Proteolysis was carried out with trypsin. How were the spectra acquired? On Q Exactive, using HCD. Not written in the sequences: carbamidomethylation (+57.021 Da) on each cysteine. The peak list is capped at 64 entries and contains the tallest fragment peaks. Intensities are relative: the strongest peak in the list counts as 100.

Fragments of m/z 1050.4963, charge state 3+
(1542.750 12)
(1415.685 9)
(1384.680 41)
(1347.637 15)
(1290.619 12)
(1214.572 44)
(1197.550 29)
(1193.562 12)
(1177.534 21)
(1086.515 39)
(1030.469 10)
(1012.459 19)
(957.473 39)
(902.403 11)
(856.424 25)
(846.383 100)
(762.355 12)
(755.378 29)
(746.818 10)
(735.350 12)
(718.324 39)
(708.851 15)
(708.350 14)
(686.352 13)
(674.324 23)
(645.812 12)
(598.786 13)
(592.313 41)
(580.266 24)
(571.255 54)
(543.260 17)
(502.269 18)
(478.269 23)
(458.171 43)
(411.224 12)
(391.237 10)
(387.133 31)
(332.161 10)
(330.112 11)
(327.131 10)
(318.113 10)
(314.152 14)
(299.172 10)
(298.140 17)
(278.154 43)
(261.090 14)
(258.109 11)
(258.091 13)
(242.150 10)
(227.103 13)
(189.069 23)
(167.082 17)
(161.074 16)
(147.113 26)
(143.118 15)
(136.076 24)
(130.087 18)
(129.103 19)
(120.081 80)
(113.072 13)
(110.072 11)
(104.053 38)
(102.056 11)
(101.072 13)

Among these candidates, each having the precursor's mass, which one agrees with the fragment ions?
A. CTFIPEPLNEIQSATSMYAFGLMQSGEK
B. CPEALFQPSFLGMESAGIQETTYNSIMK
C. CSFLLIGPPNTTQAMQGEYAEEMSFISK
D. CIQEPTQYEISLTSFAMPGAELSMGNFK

B
Counting the matched b and y ions gives 1 for A, 22 for B, 1 for C and 1 for D.

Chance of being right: 0.99
Annotation:
846.383,b7
120.081,imm. F
571.255,b5
1214.572,y10
458.171,b4
278.154,y2
1384.680,y12
592.313,y5
1086.515,y9
957.473,y8
718.324,b6
104.053,imm. M
387.133,b3
1197.550,y10-NH3
755.378,y6
147.113,y1
856.424,y7
136.076,imm. Y
478.269,y4
189.069,internal-GM
1177.534,b10
129.103,y1-H2O
1012.459,b9-H2O
502.269,internal-PSFLG
130.087,y1-NH3
543.260,a5
298.140,internal-PEA
161.074,internal-GM-CO
1347.637,b12
261.090,internal-ME
314.152,internal-PSF-H2O
101.072,imm. Q
686.352,internal-PEALFQ
258.091,b2
227.103,internal-PE
598.786,y10-H2O^2+
1542.750,y14
1290.619,b11
411.224,internal-PEAL
102.056,imm. E
258.109,internal-QE
391.237,y3
242.150,internal-IQ
299.172,internal-GIQ
318.113,internal-GME
1030.469,b9
332.161,internal-PSF